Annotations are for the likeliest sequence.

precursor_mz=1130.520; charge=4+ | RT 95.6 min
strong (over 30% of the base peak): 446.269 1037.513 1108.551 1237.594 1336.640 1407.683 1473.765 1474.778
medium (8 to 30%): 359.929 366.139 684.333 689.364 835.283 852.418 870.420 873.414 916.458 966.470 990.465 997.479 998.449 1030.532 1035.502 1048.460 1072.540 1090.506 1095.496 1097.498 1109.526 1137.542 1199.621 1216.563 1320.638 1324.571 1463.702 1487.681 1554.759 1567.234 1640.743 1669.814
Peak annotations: 446.269 y4; 689.364 y6 +QD; 852.418 y7 +Y; 966.470 y8 +N; 1037.513 y9 +A; 1108.551 y10 +A; 1237.594 y11 +E; 1336.640 y12 +V; 1407.683 y13 +A; 1554.759 y14 +F; 1030.532 b9; 1090.506 y10-H2O
Possible identities:
1) LTC(cam)EVDALKGTN(deam)ESLERQMREMEENFAVEAANYQDTIGR (0.25)
2) LTC(cam)EVDALKGTNESLERQMREMEEN(deam)FAVEAANYQDTIGR (0.20)
3) LTC(cam)EVDALKGTNESLERQMREMEENFAVEAANYQDTIGR isolated at M+1 (0.20)
4) LTC(cam)EVDALKGTNESLERQ(deam)MREMEENFAVEAANYQDTIGR (0.15)
Source protein: Vimentin (VIM, P08670) | Protein positions: 326-364

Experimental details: The sample originates from Homo sapiens. Fragment ions were generated by HCD.